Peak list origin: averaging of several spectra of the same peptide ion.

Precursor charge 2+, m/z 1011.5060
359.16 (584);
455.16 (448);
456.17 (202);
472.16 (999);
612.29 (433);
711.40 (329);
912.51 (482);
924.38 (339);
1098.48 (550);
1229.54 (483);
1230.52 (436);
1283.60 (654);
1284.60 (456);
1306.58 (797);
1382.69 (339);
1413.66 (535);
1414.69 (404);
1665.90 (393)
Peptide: AQGVFHVDMIMLAHNPGGK
Confidence: high, 90%
Mods: none
Protein's organism: Zea mays
Residues whose order the peaks leave open: A1-H6, D8-I10, L12-A13, N15-K19
Peak identities: 472.16 y5, 924.38 y9, 1283.60 y12, 1382.69 y13, 1098.48 b10, 1229.54 b11, 1413.66 b13, 455.16 y5-NH3, 612.29 a6, 711.40 a7, 1230.52 b11 iso1, 1284.60 y12 iso1, 1414.69 b13 iso1

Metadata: The sample originates from Zea mays. Fragment ions were generated by HCD. Fragments were measured at unit resolution, so match them within 0.5 m/z.